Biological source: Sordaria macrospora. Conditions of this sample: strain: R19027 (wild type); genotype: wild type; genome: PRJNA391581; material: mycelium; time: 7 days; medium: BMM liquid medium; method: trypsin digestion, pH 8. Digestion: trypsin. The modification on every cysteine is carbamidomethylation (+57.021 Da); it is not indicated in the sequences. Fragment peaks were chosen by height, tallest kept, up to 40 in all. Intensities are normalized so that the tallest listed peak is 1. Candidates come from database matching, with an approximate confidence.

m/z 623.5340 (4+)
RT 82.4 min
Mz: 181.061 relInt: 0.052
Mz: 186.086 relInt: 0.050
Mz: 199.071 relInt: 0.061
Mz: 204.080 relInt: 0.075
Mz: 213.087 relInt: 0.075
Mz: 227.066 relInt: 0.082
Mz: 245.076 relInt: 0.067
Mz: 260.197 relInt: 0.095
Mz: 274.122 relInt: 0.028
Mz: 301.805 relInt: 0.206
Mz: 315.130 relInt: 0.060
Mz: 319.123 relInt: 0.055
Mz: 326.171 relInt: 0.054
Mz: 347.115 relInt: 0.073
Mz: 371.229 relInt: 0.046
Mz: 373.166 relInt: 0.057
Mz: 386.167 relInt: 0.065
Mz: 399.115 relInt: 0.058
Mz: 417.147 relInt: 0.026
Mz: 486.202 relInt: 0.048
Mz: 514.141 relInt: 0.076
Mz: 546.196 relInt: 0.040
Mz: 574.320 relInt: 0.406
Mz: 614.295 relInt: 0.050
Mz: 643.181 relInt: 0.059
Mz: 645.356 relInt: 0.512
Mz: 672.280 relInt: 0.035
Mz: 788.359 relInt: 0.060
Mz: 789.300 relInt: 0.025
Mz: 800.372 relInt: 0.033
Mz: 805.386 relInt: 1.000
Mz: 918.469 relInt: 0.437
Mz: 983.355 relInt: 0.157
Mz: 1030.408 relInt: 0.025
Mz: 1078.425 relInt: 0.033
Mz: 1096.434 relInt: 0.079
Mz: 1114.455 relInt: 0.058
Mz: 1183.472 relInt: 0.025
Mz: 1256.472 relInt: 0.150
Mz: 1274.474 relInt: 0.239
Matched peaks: [(260.197, "y2"), (574.320, "y5"), (645.356, "y6"), (805.386, "y7"), (918.469, "y8"), (245.076, "b2"), (789.300, "b7"), (1114.455, "b10"), (1274.474, "b11"), (371.229, "y3-H2O"), (788.359, "y7-NH3"), (227.066, "b2-H2O"), (399.115, "b4-H2O"), (514.141, "b5-H2O"), (643.181, "b6-H2O"), (983.355, "b9-H2O"), (1096.434, "b10-H2O"), (1256.472, "b11-H2O"), (186.086, "int. GQ"), (213.087, "int. PD"), (274.122, "int. IC"), (315.130, "int. GQE"), (319.123, "int. CW-CO"), (326.171, "int. PDI"), (347.115, "int. CW"), (386.167, "int. AGQE"), (486.202, "int. PDIC"), (672.280, "int. PDICW")]
Peptide: EDGDDEKPDICWLLCAGQELK
P(correct): 90%
Runners-up: -
Matched intensity: 86%
Protein: Uncharacterized protein (SMACR_05197, A0A8S8ZSJ1)
Protein positions: 73-93
Species: Sordaria macrospora
Measured neutral mass: 2490.107 Da
Residues whose order the peaks leave open: E1-D2, G3-K7, P8-I10, W12-L13, G17-E19, L20-K21